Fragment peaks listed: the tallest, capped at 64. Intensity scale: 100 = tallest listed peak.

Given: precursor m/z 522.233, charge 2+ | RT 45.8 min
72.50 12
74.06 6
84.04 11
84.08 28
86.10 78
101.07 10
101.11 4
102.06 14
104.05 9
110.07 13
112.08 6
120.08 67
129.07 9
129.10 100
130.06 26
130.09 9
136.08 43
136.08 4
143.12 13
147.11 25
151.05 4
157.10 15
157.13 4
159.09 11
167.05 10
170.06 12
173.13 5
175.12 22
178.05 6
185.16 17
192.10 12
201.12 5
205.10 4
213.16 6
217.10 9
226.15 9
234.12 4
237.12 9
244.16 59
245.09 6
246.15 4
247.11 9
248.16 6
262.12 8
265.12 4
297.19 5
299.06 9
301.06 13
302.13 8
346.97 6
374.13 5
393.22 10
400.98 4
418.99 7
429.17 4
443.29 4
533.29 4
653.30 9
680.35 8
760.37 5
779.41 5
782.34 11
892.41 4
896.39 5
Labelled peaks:
- 84.04: imm E-H2O
- 102.06: imm E
- 104.05: imm M
- 120.08: imm F
- 175.12: y1
- 234.12: a2
- 245.09: b2-NH3
- 246.15: y2
- 262.12: b2
- 374.13: b3-NH3
- 393.22: y3
- 653.30: y5
- 782.34: y6
- 896.39: y7
Match: FNEMEFAR
Confidence in the match: very high
Not ruled out: -
Formula: C46H66N12O14S
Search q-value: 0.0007
Protein's organism: Nitrospira moscoviensis
Precursor neutral mass: 1042.451 Da
Order not fixed by the main ion series: M4-E5

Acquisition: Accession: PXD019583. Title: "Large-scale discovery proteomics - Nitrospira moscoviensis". Taxon: Nitrospira moscoviensis. Sample details: run type: fraction series; strain: M-1; genome: NZ_CP011801.1; material: cells; medium: NOB mineral salts medium with nitrite; setting: membrane bioreactor, steady state; extract: soluble protein fraction, high pH reversed-phase fractionated; fraction: high pH fraction 3. Proteins were subjected to digestion with trypsin. Run on Q Exactive.